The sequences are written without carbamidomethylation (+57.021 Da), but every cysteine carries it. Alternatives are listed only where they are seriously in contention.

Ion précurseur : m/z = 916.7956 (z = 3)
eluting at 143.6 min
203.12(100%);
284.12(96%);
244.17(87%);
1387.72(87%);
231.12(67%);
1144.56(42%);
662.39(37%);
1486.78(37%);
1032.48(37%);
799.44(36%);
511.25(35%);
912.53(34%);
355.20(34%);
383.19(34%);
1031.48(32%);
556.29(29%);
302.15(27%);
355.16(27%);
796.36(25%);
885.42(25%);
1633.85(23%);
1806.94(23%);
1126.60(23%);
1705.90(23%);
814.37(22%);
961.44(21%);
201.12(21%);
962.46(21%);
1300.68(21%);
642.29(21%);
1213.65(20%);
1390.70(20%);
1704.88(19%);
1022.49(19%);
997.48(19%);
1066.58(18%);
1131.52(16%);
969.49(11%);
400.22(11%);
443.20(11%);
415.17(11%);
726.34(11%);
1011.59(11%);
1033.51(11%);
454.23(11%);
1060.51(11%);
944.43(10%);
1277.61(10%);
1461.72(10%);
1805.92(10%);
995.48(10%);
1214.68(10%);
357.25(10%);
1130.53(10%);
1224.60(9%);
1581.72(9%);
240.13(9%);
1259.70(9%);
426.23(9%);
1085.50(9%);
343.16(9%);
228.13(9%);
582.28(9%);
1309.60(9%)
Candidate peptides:
1. MVAPADVQMTAFVSSSDVLHSFALPK (confidence 0.99)
Theoretical neutral mass: 2747.3663 Da
Mass error: -0.5 ppm
Backbone bonds with an ion: 16 of 25
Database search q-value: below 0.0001
Observed mass: 2747.365 Da
Order not shown by the fragments: M1-V2, P4-M9, S21-A23, P25-K26
Peaks accounted for: 203.12 -> a2; 284.12 -> PAD internal; 244.17 -> y2; 1387.72 -> y13; 231.12 -> b2; 662.39 -> y6; 1486.78 -> y14; 799.44 -> y7; 511.25 -> PADVQ internal; 912.53 -> y8; 383.19 -> PADV internal; 302.15 -> b3; 355.16 -> APAD internal; 1633.85 -> y15; 1126.60 -> y10; 1300.68 -> y12; 1213.65 -> y11; 1704.88 -> y16; 400.22 -> y7++; 443.20 -> HSFA internal; 1011.59 -> y9; 1805.92 -> y17; 357.25 -> y3; 240.13 -> APA internal; 228.13 -> VQ internal

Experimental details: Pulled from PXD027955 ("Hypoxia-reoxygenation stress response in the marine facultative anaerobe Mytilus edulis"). The sample was sourced from Mytilus edulis. Proteins were digested with trypsin. Instrument = Q Exactive.